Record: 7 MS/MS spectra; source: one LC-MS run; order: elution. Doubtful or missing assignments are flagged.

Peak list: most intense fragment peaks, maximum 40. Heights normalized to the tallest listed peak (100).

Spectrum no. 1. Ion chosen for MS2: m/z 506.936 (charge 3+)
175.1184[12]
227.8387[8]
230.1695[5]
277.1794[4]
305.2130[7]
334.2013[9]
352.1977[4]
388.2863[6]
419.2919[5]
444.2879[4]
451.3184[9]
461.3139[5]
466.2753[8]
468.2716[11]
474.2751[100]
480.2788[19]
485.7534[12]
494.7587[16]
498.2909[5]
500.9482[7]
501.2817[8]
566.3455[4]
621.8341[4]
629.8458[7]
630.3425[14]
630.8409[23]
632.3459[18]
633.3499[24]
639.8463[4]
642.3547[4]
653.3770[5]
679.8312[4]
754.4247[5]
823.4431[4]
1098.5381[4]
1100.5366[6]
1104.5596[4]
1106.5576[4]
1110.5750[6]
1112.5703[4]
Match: (tmtpro)-RHS(ph)TSDK(tmtpro)
Match confidence: confident
Precursor neutral mass: 1517.786 Da
Peak annotations:
175.1184[12] = unknown
227.8387[8] = unknown
230.1695[5] = unknown
277.1794[4] = unknown
305.2130[7] = tag ion
334.2013[9] = b3-H3PO4(2+)
352.1977[4] = unknown
388.2863[6] = unknown
419.2919[5] = unknown
444.2879[4] = unknown
451.3184[9] = y1
461.3139[5] = b1
466.2753[8] = unknown
468.2716[11] = unknown
474.2751[100] = precursor-H3PO4(3+)
480.2788[19] = unknown
485.7534[12] = b6-H3PO4(2+)
494.7587[16] = unknown
498.2909[5] = unknown
500.9482[7] = unknown
501.2817[8] = unknown
566.3455[4] = y2
621.8341[4] = unknown
629.8458[7] = unknown
630.3425[14] = unknown
630.8409[23] = unknown
632.3459[18] = unknown
633.3499[24] = unknown
639.8463[4] = unknown
642.3547[4] = unknown
653.3770[5] = y3
679.8312[4] = unknown
754.4247[5] = y4
823.4431[4] = y5-H3PO4
1098.5381[4] = unknown
1100.5366[6] = unknown
1104.5596[4] = unknown
1106.5576[4] = unknown
1110.5750[6] = unknown
1112.5703[4] = unknown

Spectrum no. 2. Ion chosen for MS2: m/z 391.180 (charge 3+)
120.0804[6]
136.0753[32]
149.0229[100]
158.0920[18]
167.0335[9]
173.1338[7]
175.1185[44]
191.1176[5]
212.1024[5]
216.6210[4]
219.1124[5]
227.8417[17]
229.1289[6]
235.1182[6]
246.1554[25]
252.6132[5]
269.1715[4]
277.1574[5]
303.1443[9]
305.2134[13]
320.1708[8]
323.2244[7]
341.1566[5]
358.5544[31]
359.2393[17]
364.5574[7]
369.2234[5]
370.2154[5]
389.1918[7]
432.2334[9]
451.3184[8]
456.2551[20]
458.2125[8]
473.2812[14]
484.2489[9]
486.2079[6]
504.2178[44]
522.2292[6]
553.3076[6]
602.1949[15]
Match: (ac)-GSHPT(ph)PGLQR
Match confidence: possible
Runners-up: (ac)-GS(ph)HPTPGLQR, possible
Too few site-determining ions to place the modification firmly.
Precursor neutral mass: 1170.518 Da
Peak annotations (top candidate):
120.0804[6] = unknown
136.0753[32] = unknown
149.0229[100] = unknown
158.0920[18] = y1-NH3
167.0335[9] = unknown
173.1338[7] = unknown
175.1185[44] = y1
191.1176[5] = unknown
212.1024[5] = unknown
216.6210[4] = unknown
219.1124[5] = unknown
227.8417[17] = unknown
229.1289[6] = unknown
235.1182[6] = unknown
246.1554[25] = unknown
252.6132[5] = b5-H3PO4(2+)
269.1715[4] = unknown
277.1574[5] = y5-NH3(2+)
303.1443[9] = unknown
305.2134[13] = unknown
320.1708[8] = unknown
323.2244[7] = unknown
341.1566[5] = unknown
358.5544[31] = unknown
359.2393[17] = unknown
364.5574[7] = unknown
369.2234[5] = unknown
370.2154[5] = unknown
389.1918[7] = unknown
432.2334[9] = unknown
451.3184[8] = unknown
456.2551[20] = y4-NH3
458.2125[8] = unknown
473.2812[14] = y4
484.2489[9] = unknown
486.2079[6] = unknown
504.2178[44] = b5-H3PO4
522.2292[6] = unknown
553.3076[6] = y5-NH3
602.1949[15] = b5

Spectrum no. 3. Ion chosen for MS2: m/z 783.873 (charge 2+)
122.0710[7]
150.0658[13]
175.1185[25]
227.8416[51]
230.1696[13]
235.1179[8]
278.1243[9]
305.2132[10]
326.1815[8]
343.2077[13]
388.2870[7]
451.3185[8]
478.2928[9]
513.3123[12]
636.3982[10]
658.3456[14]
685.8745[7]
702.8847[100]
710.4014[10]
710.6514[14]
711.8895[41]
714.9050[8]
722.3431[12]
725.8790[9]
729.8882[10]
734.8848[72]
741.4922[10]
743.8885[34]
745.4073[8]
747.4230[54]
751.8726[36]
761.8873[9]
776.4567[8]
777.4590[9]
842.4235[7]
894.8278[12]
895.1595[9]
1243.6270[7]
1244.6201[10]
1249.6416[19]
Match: (tmtpro)-SNM(ox)S(ph)PHGLPAR
Match confidence: possible
Runners-up: (tmtpro)-S(ph)NM(ox)SPHGLPAR, unlikely
Too few site-determining ions to place the modification firmly.
Precursor neutral mass: 1565.731 Da
Peak annotations (top candidate):
122.0710[7] = unknown
150.0658[13] = unknown
175.1185[25] = y1
227.8416[51] = unknown
230.1696[13] = unknown
235.1179[8] = unknown
278.1243[9] = unknown
305.2132[10] = tag ion
326.1815[8] = y3-NH3
343.2077[13] = y3
388.2870[7] = unknown
451.3185[8] = unknown
478.2928[9] = a2
513.3123[12] = y5
636.3982[10] = unknown
658.3456[14] = unknown
685.8745[7] = unknown
702.8847[100] = unknown
710.4014[10] = unknown
710.6514[14] = unknown
711.8895[41] = unknown
714.9050[8] = unknown
722.3431[12] = b4-H3PO4
725.8790[9] = unknown
729.8882[10] = unknown
734.8848[72] = precursor-H3PO4(2+)
741.4922[10] = unknown
743.8885[34] = unknown
745.4073[8] = unknown
747.4230[54] = y7
751.8726[36] = precursor-CH4SO(2+)
761.8873[9] = unknown
776.4567[8] = unknown
777.4590[9] = unknown
842.4235[7] = unknown
894.8278[12] = unknown
895.1595[9] = unknown
1243.6270[7] = unknown
1244.6201[10] = unknown
1249.6416[19] = unknown

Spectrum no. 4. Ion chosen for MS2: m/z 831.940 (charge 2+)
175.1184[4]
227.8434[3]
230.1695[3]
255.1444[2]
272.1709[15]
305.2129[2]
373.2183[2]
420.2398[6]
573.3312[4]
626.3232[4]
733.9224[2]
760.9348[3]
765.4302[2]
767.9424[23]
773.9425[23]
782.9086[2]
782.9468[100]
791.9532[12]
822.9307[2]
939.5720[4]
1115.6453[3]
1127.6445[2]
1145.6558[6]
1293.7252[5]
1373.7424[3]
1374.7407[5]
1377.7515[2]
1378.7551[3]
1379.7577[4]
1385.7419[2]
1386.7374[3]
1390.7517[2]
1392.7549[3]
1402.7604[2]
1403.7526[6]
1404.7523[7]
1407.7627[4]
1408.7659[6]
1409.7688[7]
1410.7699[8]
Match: (tmtpro)-DSK(tmtpro)PS(ph)STPR
Match confidence: possible
Runners-up: (tmtpro)-DSK(tmtpro)PSS(ph)TPR, possible; (tmtpro)-DSK(tmtpro)PSST(ph)PR, unlikely
Too few site-determining ions to place the modification firmly.
Precursor neutral mass: 1661.865 Da
Peak annotations (top candidate):
175.1184[4] = y1
227.8434[3] = unknown
230.1695[3] = unknown
255.1444[2] = y2-NH3
272.1709[15] = y2
305.2129[2] = tag ion
373.2183[2] = y3
420.2398[6] = b1
573.3312[4] = y8-H3PO4(2+)
626.3232[4] = y6-H3PO4
733.9224[2] = unknown
760.9348[3] = unknown
765.4302[2] = unknown
767.9424[23] = unknown
773.9425[23] = unknown
782.9086[2] = unknown
782.9468[100] = precursor-H3PO4(2+)
791.9532[12] = unknown
822.9307[2] = precursor-H2O(2+)
939.5720[4] = b3
1115.6453[3] = unknown
1127.6445[2] = unknown
1145.6558[6] = y8-H3PO4
1293.7252[5] = b7-H3PO4
1373.7424[3] = unknown
1374.7407[5] = unknown
1377.7515[2] = unknown
1378.7551[3] = unknown
1379.7577[4] = unknown
1385.7419[2] = unknown
1386.7374[3] = unknown
1390.7517[2] = unknown
1392.7549[3] = unknown
1402.7604[2] = unknown
1403.7526[6] = unknown
1404.7523[7] = unknown
1407.7627[4] = unknown
1408.7659[6] = unknown
1409.7688[7] = unknown
1410.7699[8] = unknown

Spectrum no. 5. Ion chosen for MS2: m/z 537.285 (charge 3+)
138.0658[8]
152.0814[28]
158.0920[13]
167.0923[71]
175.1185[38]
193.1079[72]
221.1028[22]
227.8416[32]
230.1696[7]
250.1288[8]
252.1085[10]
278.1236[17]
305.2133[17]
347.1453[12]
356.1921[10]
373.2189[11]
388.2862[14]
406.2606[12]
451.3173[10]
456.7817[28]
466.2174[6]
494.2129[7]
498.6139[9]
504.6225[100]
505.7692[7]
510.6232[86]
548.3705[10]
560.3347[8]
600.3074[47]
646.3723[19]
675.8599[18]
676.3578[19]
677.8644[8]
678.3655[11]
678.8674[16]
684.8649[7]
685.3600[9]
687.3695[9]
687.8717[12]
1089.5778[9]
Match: (tmtpro)-TPGLRT(ph)PAAGER
Match confidence: probable
Precursor neutral mass: 1608.833 Da
Peak annotations:
138.0658[8] = unknown
152.0814[28] = unknown
158.0920[13] = y1-NH3
167.0923[71] = unknown
175.1185[38] = y1
193.1079[72] = unknown
221.1028[22] = unknown
227.8416[32] = unknown
230.1696[7] = unknown
250.1288[8] = unknown
252.1085[10] = unknown
278.1236[17] = unknown
305.2133[17] = tag ion
347.1453[12] = unknown
356.1921[10] = unknown
373.2189[11] = unknown
388.2862[14] = unknown
406.2606[12] = b1
451.3173[10] = unknown
456.7817[28] = b6-H3PO4(2+)
466.2174[6] = unknown
494.2129[7] = unknown
498.6139[9] = unknown
504.6225[100] = precursor-H3PO4(3+)
505.7692[7] = b6(2+)
510.6232[86] = unknown
548.3705[10] = unknown
560.3347[8] = b3
600.3074[47] = y6
646.3723[19] = unknown
675.8599[18] = unknown
676.3578[19] = unknown
677.8644[8] = unknown
678.3655[11] = unknown
678.8674[16] = unknown
684.8649[7] = unknown
685.3600[9] = unknown
687.3695[9] = unknown
687.8717[12] = unknown
1089.5778[9] = b7-H2O

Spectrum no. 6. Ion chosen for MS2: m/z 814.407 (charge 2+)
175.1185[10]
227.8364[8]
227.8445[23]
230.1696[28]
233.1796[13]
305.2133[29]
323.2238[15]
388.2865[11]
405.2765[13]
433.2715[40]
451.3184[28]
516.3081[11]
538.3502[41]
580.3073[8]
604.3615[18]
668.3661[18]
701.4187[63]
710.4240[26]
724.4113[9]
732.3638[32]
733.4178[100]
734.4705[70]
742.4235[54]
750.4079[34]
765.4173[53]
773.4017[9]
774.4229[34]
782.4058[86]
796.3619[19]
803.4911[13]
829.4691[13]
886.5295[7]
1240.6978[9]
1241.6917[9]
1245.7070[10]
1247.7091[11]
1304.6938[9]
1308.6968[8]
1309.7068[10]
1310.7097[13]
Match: (tmtpro)-QM(ox)M(ox)S(ph)PVSK(tmtpro)
Match confidence: confident
Precursor neutral mass: 1626.799 Da
Peak annotations:
175.1185[10] = unknown
227.8364[8] = unknown
227.8445[23] = unknown
230.1696[28] = unknown
233.1796[13] = unknown
305.2133[29] = tag ion
323.2238[15] = unknown
388.2865[11] = unknown
405.2765[13] = a1
433.2715[40] = b1
451.3184[28] = y1
516.3081[11] = b2-CH4SO
538.3502[41] = y2
580.3073[8] = b2
604.3615[18] = unknown
668.3661[18] = unknown
701.4187[63] = unknown
710.4240[26] = unknown
724.4113[9] = unknown
732.3638[32] = unknown
733.4178[100] = unknown
734.4705[70] = y4
742.4235[54] = unknown
750.4079[34] = unknown
765.4173[53] = precursor-H3PO4(2+)
773.4017[9] = unknown
774.4229[34] = unknown
782.4058[86] = precursor-CH4SO(2+)
796.3619[19] = b4-H3PO4
803.4911[13] = y5-H3PO4
829.4691[13] = unknown
886.5295[7] = unknown
1240.6978[9] = unknown
1241.6917[9] = unknown
1245.7070[10] = unknown
1247.7091[11] = unknown
1304.6938[9] = unknown
1308.6968[8] = unknown
1309.7068[10] = unknown
1310.7097[13] = unknown

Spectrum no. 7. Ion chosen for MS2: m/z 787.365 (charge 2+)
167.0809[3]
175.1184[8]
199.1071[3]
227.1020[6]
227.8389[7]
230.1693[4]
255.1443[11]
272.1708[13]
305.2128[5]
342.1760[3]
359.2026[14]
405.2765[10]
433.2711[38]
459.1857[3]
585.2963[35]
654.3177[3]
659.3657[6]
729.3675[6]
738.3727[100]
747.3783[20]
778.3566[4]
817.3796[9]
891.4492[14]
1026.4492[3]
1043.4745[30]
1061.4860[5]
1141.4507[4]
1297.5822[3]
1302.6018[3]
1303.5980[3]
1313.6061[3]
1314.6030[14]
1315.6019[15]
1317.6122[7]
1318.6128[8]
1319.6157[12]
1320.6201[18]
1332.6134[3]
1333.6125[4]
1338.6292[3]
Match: (tmtpro)-QPEYS(ph)PESPR
Match confidence: confident
Precursor neutral mass: 1572.715 Da
Peak annotations:
167.0809[3] = unknown
175.1184[8] = y1
199.1071[3] = internal PE-CO
227.1020[6] = internal PE
227.8389[7] = unknown
230.1693[4] = unknown
255.1443[11] = y2-NH3
272.1708[13] = y2
305.2128[5] = tag ion
342.1760[3] = y3-NH3
359.2026[14] = y3
405.2765[10] = a1
433.2711[38] = b1
459.1857[3] = unknown
585.2963[35] = y5
654.3177[3] = y6-H3PO4
659.3657[6] = b3
729.3675[6] = unknown
738.3727[100] = precursor-H3PO4(2+)
747.3783[20] = unknown
778.3566[4] = precursor-H2O(2+)
817.3796[9] = y7-H3PO4
891.4492[14] = b5-H3PO4
1026.4492[3] = unknown
1043.4745[30] = y9-H3PO4
1061.4860[5] = unknown
1141.4507[4] = y9
1297.5822[3] = unknown
1302.6018[3] = unknown
1303.5980[3] = unknown
1313.6061[3] = unknown
1314.6030[14] = unknown
1315.6019[15] = unknown
1317.6122[7] = unknown
1318.6128[8] = unknown
1319.6157[12] = unknown
1320.6201[18] = unknown
1332.6134[3] = unknown
1333.6125[4] = unknown
1338.6292[3] = unknown

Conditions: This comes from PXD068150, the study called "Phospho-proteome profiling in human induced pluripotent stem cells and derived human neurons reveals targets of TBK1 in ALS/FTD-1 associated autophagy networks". Material from Homo sapiens was analysed. Experimental condition: method: TMTpro 18-plex, Orbitrap HCD MS2. The digestion used trypsin. The peptide ions were fragmented by HCD.